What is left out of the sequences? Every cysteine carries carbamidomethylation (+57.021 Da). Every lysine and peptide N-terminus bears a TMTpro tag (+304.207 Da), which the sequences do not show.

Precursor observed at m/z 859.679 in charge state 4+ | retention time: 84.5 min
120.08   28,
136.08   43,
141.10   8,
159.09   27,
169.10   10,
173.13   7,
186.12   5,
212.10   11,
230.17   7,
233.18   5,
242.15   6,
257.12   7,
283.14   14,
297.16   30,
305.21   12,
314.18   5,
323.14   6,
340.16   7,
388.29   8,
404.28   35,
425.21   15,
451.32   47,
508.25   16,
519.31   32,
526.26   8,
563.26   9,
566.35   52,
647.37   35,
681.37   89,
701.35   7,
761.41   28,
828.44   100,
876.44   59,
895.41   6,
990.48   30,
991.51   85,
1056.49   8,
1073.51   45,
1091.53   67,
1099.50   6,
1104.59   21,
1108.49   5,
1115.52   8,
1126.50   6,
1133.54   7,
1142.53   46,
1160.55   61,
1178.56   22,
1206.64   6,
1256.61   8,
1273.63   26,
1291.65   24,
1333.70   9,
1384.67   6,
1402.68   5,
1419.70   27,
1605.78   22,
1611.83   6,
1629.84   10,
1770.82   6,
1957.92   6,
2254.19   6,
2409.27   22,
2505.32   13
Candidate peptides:
#1 VDQNDNTSLQWSNPAQQTLYFDDK: 99%
PTMs: only the fixed ones; Molecular formula: C138[13C]14H229N35[15N]4O51; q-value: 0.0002; Protein match: Cell adhesion molecule 2 (Cadm2, Q1WIM2); Neutral mass: 3434.687 Da
Ion assignments:
| m/z | ion |
|---|---|
| 451.32 | y1 |
| 566.35 | y2 |
| 681.37 | y3 |
| 828.44 | y4 |
| 991.51 | y5 |
| 1104.59 | y6 |
| 1333.70 | y8 |
| 1629.84 | y11 |
| 404.28 | b1 |
| 519.31 | b2 |
| 647.37 | b3 |
| 761.41 | b4 |
| 876.44 | b5 |
| 990.48 | b6 |
| 1091.53 | b7 |
| 1178.56 | b8 |
| 1291.65 | b9 |
| 1419.70 | b10 |
| 1605.78 | b11 |
| 1611.83 | y11-H2O |
| 1073.51 | b7-H2O |
| 1160.55 | b8-H2O |
| 1273.63 | b9-H2O |
| 1402.68 | b10-NH3 |
| 1957.92 | b15-NH3 |
| 141.10 | int(PA-CO) |
| 169.10 | int(PA) |
| 212.10 | int(NP) |
| 242.15 | int(LQ) |
| 257.12 | int(QQ) |
| 297.16 | int(PAQ) |
| 425.21 | int(PAQQ) |
| 526.26 | int(PAQQT) |
| 120.08 | Imm-F |
| 136.08 | Imm-Y |
| 159.09 | Imm-W |
| 305.21 | cleaved tag |

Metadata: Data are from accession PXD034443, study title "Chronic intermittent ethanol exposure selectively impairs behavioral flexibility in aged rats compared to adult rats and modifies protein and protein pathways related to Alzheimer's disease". This one is from Rattus norvegicus. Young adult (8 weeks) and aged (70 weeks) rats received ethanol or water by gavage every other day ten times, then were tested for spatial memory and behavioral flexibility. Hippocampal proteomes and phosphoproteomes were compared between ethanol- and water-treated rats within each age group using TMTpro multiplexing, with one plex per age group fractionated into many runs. Conditions of this sample: material: hippocampus; time: aged (70 weeks old at start); tmt mix: ethanol gavage and water gavage rats; fraction: 21. Proteolysis was carried out with trypsin. Note that the instrument was Q Exactive HF.